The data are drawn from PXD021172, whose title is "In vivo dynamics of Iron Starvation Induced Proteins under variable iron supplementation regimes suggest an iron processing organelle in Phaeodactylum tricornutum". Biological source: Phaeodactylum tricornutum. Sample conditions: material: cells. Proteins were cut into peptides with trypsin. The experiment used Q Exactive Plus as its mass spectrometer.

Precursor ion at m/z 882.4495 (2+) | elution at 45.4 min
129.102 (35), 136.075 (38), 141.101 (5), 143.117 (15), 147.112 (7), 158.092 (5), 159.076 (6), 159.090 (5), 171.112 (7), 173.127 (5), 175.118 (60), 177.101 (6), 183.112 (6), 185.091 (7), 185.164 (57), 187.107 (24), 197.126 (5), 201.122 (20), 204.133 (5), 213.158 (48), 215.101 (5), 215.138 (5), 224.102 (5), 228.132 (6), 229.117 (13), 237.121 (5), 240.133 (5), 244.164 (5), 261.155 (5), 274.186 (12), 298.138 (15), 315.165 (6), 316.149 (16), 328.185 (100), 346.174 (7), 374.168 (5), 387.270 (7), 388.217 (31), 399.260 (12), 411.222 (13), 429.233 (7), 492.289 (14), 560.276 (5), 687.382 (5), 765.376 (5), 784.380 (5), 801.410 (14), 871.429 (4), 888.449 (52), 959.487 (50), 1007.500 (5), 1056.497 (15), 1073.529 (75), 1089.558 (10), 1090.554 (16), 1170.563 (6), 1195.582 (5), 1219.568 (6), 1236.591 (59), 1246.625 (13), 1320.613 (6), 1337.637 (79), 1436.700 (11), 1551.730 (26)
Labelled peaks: imm. Y 136.08, y1-NH3+ 158.09, internal AS 159.08, internal VT-CO 173.13, y1+ 175.12, internal VT-H2O 183.11, a2+ 185.16, internal DV-CO 187.11, internal VT 201.12, b2+ 213.16, internal DV 215.10, internal LD 229.12, y2+ 274.19, internal DVT-H2O 298.14, internal DVT 316.15, b3+ 328.19, y3+ 387.27, internal LDVT 429.23, y6+ 801.41, y7-NH3+ 871.43, y7+ 888.45, y8+ 959.49, y9-NH3+ 1056.50, y9+ 1073.53, y10-NH3+ 1219.57, y10+ 1236.59, y11-NH3+ 1320.61, y11+ 1337.64, y12+ 1436.70, y13+ 1551.73
Proposed peptides: {"VLDVTYNASNNE(cam)LVR": 0.75}
Neutral mass: 1762.884 Da